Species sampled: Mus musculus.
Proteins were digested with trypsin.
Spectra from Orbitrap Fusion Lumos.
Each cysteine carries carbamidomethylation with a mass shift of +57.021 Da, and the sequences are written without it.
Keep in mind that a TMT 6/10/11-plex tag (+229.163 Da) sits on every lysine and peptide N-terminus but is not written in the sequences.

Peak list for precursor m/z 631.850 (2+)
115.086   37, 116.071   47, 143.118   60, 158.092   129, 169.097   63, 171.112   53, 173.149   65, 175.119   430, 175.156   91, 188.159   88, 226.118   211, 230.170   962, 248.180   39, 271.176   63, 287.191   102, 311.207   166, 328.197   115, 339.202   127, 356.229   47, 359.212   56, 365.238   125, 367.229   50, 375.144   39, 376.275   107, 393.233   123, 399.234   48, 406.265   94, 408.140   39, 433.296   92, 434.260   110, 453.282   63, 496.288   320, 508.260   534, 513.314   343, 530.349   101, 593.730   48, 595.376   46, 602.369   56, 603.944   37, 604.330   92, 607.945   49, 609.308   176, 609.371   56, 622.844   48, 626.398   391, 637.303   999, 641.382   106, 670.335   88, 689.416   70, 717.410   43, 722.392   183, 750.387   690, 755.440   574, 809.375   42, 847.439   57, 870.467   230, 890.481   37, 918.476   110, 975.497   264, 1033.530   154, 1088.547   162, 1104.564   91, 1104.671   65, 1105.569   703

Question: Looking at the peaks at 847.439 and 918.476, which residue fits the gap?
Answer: A difference of 71.037 is observed; it matches alanine (A), residue mass 71.037.

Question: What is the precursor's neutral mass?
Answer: 1261.685 Da, obtained as 2 × (m/z − 1.00728).

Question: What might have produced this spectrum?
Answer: YDEIPAGLR
Confidence: very strong

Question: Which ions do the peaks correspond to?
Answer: 143.118 is internal GL-CO | 158.092 is y(1)-NH3 | 169.097 is internal PA | 171.112 is internal GL | 175.119 is y(1) | 226.118 is internal PAG | 230.170 is tag ion | 271.176 is y(2)-NH3 | 328.197 is y(3)-NH3 | 339.202 is internal IPAG | 365.238 is a(1) | 393.233 is b(1) | 399.234 is y(4)-NH3 | 496.288 is y(5)-NH3 | 508.260 is b(2) | 513.314 is y(5) | 609.308 is a(3) | 609.371 is y(6)-NH3 | 622.844 is precursor-H2O^2 | 626.398 is y(6) | 637.303 is b(3) | 722.392 is a(4) | 750.387 is b(4) | 755.440 is y(7) | 847.439 is b(5) | 870.467 is y(8) | 890.481 is a(6) | 918.476 is b(6) | 975.497 is b(7)

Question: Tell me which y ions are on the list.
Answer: y1, y5, y6, y7 and y8.